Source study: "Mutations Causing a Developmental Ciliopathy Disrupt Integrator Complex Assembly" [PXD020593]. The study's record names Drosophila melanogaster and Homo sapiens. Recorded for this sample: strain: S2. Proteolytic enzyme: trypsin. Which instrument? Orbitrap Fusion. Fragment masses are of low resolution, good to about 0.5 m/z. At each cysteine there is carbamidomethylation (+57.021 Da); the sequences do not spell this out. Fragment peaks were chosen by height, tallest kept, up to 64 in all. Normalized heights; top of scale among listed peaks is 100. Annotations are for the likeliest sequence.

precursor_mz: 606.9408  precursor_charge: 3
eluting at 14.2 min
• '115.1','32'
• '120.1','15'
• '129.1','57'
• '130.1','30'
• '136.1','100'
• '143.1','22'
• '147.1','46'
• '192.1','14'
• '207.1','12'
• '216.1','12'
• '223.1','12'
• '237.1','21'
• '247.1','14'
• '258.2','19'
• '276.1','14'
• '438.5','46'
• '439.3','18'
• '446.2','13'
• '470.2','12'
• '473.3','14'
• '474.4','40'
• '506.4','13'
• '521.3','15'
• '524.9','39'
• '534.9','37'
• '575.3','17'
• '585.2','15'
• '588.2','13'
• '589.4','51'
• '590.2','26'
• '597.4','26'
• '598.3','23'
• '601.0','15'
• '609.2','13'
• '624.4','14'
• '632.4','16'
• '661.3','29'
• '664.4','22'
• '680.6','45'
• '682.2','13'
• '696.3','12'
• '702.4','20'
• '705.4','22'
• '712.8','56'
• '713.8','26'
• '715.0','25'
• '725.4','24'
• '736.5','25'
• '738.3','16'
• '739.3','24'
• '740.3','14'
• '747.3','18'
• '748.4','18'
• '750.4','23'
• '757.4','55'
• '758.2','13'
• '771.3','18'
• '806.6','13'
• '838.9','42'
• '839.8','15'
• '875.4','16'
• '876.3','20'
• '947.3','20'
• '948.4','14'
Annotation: {"imm. Y": 136.1, "y1-H2O": 129.1, "y12++": 757.4, "y1": 147.1, "y13++": 838.9, "a2": 115.1, "b2": 143.1, "y5-H2O": 664.4, "y9++": 585.2, "prec-H2O+++": 601.0, "b5": 521.3, "y5": 682.2, "y7++": 470.2}
Proposed sequence: AAYSQEMVEKEM[Oxidation]CVK (prob. 98%)
Modifications: oxidation on M12 | Elemental formula: C75H123N19O27S3 | Calculated monoisotopic mass: 1817.7998 Da | Explained intensity: 29% | Cleavages seen: 7 of 14 | Protein: FACT complex subunit Ssrp1 (Ssrp, Q05344) | Residues: 91-105 | Species: Drosophila melanogaster